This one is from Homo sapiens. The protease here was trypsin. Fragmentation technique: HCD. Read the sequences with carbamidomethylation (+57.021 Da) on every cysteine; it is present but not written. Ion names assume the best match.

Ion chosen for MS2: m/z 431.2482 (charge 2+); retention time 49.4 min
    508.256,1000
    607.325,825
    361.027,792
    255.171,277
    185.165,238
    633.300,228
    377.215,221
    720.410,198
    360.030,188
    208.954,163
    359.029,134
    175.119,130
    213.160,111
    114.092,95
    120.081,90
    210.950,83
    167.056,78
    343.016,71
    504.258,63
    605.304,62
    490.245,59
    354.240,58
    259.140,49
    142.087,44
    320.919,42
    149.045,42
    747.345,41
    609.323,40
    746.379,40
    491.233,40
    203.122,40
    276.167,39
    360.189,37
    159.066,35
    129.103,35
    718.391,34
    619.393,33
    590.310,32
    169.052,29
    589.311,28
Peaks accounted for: y1 +R at 175.12 | y2 +T at 276.17 | y3 +T at 377.22 | y4 +M at 508.26 | y5 +V at 607.33 | y6 +I at 720.41 | b1 +[Acetyl]-V at 142.09 | b2 +I at 255.17 | b3 +V at 354.24 | y2-17 at 259.14 | y3-17 at 360.19 | y4-18 at 490.25 | y4-17 at 491.23 | y5-18 at 589.31 | a1 at 114.09 | internal IV-28 at 185.17 | internal IV at 213.16
Peptide: [Acetyl]-VIVMTTR
Confidence: 0.99
Formula: C37H68N10O11S
Calculated mass: 860.4790 Da
Mass error: +3.3 ppm
Cleavages seen: 6 of 6
Order taken from the database: none